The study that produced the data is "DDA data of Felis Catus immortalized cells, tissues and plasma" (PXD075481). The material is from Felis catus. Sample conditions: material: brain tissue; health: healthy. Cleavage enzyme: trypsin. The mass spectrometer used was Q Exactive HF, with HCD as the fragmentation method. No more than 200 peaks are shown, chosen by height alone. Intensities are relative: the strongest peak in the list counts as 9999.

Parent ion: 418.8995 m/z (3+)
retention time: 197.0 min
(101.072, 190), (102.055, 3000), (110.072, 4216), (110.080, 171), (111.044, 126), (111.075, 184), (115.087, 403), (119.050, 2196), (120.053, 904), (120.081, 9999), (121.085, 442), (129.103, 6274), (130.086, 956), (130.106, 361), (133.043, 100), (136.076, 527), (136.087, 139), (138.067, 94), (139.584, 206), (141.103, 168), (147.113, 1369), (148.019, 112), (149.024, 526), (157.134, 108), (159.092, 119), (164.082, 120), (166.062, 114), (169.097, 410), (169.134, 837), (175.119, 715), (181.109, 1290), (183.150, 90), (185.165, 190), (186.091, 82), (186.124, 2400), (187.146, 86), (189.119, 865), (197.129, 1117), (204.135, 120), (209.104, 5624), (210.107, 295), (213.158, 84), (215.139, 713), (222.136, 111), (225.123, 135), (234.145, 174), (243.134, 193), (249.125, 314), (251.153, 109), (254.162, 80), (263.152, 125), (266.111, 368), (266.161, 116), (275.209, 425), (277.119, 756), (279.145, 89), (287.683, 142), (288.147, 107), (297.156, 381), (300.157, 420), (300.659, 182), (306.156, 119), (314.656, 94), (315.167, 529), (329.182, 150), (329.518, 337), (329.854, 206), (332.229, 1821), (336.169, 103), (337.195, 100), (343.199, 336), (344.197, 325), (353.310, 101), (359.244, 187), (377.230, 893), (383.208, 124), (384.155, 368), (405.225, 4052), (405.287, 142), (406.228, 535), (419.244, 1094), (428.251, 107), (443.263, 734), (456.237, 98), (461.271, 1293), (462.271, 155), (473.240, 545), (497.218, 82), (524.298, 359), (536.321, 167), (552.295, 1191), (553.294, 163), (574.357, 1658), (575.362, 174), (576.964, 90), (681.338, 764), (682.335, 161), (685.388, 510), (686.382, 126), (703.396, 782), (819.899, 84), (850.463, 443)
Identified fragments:
mz,ion
120.08,imm F
129.10,y1-H2O
209.10,b2
110.07,imm H
405.23,b4
102.06,imm E
186.12,int GK
332.23,y3
574.36,y5
147.11,y1
461.27,y4
181.11,a2
552.30,b5
197.13,int PV
130.09,y1-NH3
377.23,a4
169.13,int PV-CO
703.40,y6
681.34,b6
277.12,int FE
443.26,y4-H2O
215.14,int EL-CO
473.24,int PVFE
406.23,b4 isotope
315.17,int EGK
685.39,y6-H2O
850.46,y7
121.09,imm F isotope
275.21,y2
300.16,int LEG
169.10,int AP
297.16,int EGK-H2O
130.11,y1-H2O isotope
524.30,a5
343.20,y6-H2O 2+
344.20,int PVF
249.13,int FE-CO
210.11,b2 isotope
243.13,int EL
111.08,imm H isotope
575.36,y5 isotope
141.10,int AP-CO
553.29,b5 isotope
682.34,b6 isotope
462.27,y4 isotope
287.68,y5 2+
225.12,int EL-H2O
306.16,b3
222.14,y4-H2O 2+
428.25,int LEGK
288.15,b3-H2O
Potential peptides: {"HAPVFELEGKK": "99%"}
Calculated monoisotopic mass: 1253.6768 Da
Mass error: -0.1 ppm
Species: Felis catus